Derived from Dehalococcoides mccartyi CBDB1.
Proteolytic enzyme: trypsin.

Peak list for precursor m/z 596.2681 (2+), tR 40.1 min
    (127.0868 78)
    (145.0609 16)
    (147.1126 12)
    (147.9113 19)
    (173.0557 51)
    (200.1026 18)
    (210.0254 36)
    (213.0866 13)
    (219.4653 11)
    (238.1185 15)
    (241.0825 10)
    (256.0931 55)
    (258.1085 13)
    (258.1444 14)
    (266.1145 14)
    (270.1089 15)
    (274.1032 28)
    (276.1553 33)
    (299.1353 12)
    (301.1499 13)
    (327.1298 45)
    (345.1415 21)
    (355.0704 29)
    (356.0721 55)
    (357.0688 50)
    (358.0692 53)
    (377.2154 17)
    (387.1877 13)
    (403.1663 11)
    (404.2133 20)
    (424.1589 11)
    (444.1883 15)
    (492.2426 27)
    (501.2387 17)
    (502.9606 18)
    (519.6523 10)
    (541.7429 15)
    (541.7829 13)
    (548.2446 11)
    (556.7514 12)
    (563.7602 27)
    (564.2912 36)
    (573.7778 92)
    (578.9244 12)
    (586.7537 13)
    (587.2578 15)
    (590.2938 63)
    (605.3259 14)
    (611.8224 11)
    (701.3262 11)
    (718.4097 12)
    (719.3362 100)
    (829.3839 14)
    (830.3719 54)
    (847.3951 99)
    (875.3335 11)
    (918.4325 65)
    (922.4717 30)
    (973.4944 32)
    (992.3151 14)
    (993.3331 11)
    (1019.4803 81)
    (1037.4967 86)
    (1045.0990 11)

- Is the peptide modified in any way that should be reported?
  Modified: yes (carbamylation on the N-terminus).

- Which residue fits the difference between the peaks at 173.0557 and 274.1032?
  The step is 101.0475; threonine (T) has residue mass 101.0477 and matches it.

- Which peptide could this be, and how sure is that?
  (+43.01)-ETAQEWQEK - probable

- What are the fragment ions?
  145.0609 a1+
147.1126 y1+
173.0557 b1+
200.1026 internal AQ
256.0931 b2-H2O+
258.1085 internal QE
258.1444 y2-H2O+
274.1032 b2+
276.1553 y2+
301.1499 internal TAQ
327.1298 b3-H2O+
345.1415 b3+
387.1877 y3-NH3+
404.2133 y3+
444.1883 internal QEW
501.2387 y8-H2O++
587.2578 p-H2O++
590.2938 y4+
701.3262 y5-H2O+
719.3362 y5+
829.3839 y6-H2O+
830.3719 y6-NH3+
847.3951 y6+
918.4325 y7+
1019.4803 y8+